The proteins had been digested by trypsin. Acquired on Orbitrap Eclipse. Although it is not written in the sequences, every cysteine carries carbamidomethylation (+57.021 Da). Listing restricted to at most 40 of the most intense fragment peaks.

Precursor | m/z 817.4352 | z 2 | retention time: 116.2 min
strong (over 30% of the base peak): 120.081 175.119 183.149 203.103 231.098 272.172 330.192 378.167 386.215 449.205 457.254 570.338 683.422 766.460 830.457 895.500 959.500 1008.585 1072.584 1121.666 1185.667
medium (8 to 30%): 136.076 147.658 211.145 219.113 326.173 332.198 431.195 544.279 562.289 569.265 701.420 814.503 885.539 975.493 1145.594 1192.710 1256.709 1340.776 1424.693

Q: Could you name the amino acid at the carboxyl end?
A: Arginine, i.e. R.

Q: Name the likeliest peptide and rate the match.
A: {"TEFALLEM[Oxidation]LIANPR": 0.99}

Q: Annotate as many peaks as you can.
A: 120.08 -> imm. F, 175.12 -> y1+, 203.10 -> a2+, 219.11 -> int FA, 231.10 -> b2+, 272.17 -> y2+, 332.20 -> int FAL, 378.17 -> b3+, 386.22 -> y3+, 431.20 -> b4-H2O+, 449.21 -> b4+, 457.25 -> y4+, 544.28 -> b5-H2O+, 562.29 -> b5+, 570.34 -> y5+, 683.42 -> y6+, 766.46 -> y7-CH4SO+, 830.46 -> y7+, 895.50 -> y8-CH4SO+, 959.50 -> y8+, 1008.59 -> y9-CH4SO+, 1072.58 -> y9+, 1121.67 -> y10-CH4SO+, 1185.67 -> y10+, 1192.71 -> y11-CH4SO+, 1256.71 -> y11+

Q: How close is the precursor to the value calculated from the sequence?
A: Error in ppm: +0.8 (calculated m/z 817.4345).